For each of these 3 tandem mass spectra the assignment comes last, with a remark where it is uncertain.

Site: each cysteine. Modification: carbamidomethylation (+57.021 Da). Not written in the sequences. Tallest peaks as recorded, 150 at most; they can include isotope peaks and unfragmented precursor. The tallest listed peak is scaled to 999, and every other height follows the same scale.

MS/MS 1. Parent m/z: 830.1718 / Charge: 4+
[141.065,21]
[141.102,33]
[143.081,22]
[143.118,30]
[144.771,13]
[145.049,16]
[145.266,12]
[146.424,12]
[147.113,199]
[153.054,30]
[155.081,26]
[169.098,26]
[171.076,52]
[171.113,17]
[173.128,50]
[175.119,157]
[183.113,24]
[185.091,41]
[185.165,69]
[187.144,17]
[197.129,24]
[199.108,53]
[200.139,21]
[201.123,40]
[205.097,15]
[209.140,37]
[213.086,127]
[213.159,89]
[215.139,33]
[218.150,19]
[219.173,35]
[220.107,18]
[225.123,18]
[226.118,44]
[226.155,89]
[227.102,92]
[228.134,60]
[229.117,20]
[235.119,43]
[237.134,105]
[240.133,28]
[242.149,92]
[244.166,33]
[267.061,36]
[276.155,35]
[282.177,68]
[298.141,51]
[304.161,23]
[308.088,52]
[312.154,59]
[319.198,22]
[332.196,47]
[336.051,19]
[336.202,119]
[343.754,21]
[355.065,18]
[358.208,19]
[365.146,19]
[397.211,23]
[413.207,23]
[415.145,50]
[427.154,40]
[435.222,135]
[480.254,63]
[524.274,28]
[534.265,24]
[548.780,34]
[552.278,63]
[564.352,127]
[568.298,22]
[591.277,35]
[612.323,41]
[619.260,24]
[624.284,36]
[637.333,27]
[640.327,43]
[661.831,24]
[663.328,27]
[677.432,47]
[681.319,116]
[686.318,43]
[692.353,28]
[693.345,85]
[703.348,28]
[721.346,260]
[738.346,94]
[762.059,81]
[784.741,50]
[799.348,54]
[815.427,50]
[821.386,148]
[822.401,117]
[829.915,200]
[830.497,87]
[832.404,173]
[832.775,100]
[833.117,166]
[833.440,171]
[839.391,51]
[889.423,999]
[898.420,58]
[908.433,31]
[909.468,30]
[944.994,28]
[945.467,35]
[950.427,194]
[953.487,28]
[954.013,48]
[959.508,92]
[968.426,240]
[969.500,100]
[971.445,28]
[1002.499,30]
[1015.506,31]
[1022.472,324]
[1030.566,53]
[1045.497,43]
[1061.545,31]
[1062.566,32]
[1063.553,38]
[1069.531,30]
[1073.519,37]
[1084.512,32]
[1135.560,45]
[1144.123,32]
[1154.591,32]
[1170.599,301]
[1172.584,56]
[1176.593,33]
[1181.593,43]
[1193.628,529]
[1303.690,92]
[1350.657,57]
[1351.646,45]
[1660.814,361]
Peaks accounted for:
ion	m/z
y1	147.113
y2-18	200.139
y2-17	201.123
a2	209.140
y2	218.150
internal PAG	226.118
b2	237.134
internal PEA	298.141
y3	319.198
b3	336.202
b5-18	534.265
b5	552.278
b12-18^2	624.284
b6	681.319
internal PEAM[+15.9949]LQ	686.318
y7	721.346
b7	738.346
b8-18	821.386
b8	839.391
y9	889.423
b9-18	950.427
b9	968.426
y10	1002.499
y21-64^2	1030.566
y21^2	1062.566
y31^3	1073.519
y12	1170.599
What it could be:
1. VHVSEEGTEPEAM[+15.9949]LQVLGPKPALPAGTEDTAK (confidence 90%)

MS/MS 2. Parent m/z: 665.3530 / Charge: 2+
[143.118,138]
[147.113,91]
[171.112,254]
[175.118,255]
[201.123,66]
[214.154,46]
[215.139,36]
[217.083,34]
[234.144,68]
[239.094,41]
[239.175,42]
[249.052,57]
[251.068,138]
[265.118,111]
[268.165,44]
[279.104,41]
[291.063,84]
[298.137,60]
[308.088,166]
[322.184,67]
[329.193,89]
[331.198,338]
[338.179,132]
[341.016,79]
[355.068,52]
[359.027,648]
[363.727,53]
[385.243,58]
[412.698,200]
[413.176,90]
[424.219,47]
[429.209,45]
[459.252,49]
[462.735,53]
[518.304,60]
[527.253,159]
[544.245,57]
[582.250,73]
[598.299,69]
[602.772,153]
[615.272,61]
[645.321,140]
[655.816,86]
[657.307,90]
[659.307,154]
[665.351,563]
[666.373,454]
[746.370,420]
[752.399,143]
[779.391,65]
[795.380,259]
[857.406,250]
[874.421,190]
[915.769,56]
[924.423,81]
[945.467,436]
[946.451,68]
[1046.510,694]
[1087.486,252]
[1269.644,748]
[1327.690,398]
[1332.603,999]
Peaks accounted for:
ion	m/z
a2	143.118
y1	147.113
b2	171.112
y2	234.144
y3	331.198
b4	385.243
y8-17^2	429.209
y4	459.252
y6	645.321
parent^2	665.351
y7	746.370
y8-17	857.406
y8	874.421
y9	945.467
y10	1046.510
What it could be:
1. VALTAQTGEQPSK (confidence 99%)

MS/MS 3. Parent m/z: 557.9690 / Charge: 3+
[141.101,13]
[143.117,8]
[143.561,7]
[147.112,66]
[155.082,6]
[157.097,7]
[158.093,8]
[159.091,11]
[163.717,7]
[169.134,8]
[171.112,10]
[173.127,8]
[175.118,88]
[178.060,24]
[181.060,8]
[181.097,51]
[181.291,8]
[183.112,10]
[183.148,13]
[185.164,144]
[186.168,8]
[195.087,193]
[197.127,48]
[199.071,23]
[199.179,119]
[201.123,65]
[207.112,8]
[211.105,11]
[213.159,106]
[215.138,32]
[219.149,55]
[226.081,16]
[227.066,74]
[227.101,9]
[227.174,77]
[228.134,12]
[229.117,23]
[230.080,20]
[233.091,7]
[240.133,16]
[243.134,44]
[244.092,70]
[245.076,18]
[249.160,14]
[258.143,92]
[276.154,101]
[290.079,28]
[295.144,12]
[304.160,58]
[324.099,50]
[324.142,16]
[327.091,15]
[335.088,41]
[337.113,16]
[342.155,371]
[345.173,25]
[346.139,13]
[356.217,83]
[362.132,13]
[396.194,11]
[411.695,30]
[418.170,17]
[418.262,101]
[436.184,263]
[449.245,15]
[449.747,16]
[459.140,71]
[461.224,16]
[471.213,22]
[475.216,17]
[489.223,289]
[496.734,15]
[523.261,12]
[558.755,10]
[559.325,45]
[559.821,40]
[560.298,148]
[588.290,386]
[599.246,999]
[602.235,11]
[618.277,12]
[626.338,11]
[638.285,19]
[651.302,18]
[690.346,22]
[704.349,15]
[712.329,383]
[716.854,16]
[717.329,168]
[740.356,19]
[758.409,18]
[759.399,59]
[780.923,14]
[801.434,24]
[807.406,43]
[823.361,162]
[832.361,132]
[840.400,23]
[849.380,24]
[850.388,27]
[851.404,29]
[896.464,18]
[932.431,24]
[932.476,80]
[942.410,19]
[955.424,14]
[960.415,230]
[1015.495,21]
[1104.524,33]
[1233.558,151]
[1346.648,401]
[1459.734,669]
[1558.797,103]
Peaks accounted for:
ion	m/z
y1-17	158.093
y1	175.118
a2	185.164
a2 iso1	186.168
b2	213.159
y2	304.160
internal IIE	356.217
y5	690.346
y7	932.476
y9	1104.524
y10	1233.558
y11	1346.648
y12	1459.734
y13	1558.797
What it could be:
1. LVIIEGDLERTEER (confidence 70%)

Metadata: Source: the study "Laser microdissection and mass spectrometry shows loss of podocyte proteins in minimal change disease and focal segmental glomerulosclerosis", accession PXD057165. The sample analysed here came from Homo sapiens. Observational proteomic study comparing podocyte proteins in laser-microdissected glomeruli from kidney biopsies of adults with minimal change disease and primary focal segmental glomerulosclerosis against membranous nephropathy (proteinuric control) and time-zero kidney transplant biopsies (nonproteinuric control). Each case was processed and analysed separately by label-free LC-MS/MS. Proteins were proteolysed with trypsin. MS instrument: Q Exactive.